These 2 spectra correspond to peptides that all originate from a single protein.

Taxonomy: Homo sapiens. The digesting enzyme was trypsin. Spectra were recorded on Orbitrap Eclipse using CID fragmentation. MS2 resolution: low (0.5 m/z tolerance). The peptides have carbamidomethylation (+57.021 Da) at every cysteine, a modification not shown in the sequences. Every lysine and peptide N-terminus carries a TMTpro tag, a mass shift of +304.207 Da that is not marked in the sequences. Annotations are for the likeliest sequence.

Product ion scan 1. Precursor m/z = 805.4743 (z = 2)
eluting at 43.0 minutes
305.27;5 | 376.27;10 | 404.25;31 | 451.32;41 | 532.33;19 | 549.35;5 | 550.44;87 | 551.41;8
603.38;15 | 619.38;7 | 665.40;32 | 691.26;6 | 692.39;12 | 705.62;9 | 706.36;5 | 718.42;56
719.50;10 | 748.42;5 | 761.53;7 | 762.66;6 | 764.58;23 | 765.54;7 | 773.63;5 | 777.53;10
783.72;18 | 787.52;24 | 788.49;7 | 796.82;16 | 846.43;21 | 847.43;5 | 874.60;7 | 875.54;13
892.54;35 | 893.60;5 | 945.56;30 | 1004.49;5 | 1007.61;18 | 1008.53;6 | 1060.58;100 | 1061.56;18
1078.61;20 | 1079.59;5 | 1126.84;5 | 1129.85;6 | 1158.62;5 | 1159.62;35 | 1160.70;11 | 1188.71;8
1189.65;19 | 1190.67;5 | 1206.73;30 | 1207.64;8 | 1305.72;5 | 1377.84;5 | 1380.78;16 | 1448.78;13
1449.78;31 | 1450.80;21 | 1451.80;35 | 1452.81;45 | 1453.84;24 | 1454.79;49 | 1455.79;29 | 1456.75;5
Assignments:
451.32 → y1 +K
550.44 → y2 +V
665.40 → y3 +D
764.58 → y4 +V
892.54 → y5 +Q
1007.61 → y6 +D
1078.61 → y7 +A
1206.73 → y8 +Q
404.25 → b1 +V
532.33 → b2 +Q
603.38 → b3 +A
718.42 → b4 +D
846.43 → b5 +Q
945.56 → b6 +V
1060.58 → b7 +D
1159.62 → b8 +V
874.60 → y5-H2O
875.54 → y5-NH3
1188.71 → y8-H2O
1189.65 → y8-NH3
376.27 → a1
551.41 → y2 M+1
719.50 → b4 M+1
765.54 → y4 M+1
847.43 → b5 M+1
893.60 → y5 M+1
1008.53 → y6 M+1
1079.59 → y7 M+1
1160.70 → b8 M+1
1190.67 → y8-NH3 M+1
1207.64 → y8 M+1
Best candidate: VQADQVDVK
Certainty: very high

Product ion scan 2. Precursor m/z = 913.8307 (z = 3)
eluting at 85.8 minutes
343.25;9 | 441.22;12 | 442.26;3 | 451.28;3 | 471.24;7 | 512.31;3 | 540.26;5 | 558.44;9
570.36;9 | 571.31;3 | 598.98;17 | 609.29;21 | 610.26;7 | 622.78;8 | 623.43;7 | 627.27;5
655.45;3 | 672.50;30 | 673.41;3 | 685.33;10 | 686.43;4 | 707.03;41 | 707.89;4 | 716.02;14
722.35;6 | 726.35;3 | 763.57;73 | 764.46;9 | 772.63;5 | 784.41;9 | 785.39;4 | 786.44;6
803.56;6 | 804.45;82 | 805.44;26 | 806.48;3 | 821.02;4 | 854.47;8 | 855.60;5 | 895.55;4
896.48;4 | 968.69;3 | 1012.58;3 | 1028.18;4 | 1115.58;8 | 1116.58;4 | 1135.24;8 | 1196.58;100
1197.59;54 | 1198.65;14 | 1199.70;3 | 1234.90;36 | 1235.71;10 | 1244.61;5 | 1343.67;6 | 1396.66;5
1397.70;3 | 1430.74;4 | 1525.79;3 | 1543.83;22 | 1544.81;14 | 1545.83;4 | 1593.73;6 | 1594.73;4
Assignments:
343.25 → y3 +APR
471.24 → y4 +Q
570.36 → y5 +V
685.33 → y6 +D
784.41 → y7 +V
1012.58 → y9 +VE
1196.58 → y11 +PS
598.98 → y11(2+)
655.45 → y12(2+) +L
1396.66 → y13 +S
968.69 → y18(2+)
804.45 → b5
1115.58 → b8 +PDV
558.44 → b8(2+)
1244.61 → b9 +E
622.78 → b9(2+)
1343.67 → b10 +V
672.50 → b10(2+)
1430.74 → b11 +S
716.02 → b11(2+)
1543.83 → b12 +L
772.63 → b12(2+)
821.02 → b13(2+) +P
1028.18 → b17(2+)
1135.24 → b19(2+) +DV
1234.90 → b21(2+) +QA
896.48 → y8-NH3
786.44 → b5-H2O
707.03 → b11-H2O(2+)
1525.79 → b12-H2O
763.57 → b12-H2O(2+)
571.31 → y5 M+1
686.43 → y6 M+1
785.39 → y7 M+1
805.44 → b5 M+1
1116.58 → b8 M+1
1197.59 → y11 M+1
1397.70 → y13 M+1
1544.81 → b12 M+1
Best candidate: AEVTVPDVEVSLPSVEVDVQAPR
Certainty: very high

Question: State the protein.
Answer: Protein AHNAK2 (AHNAK2, Q8IVF2).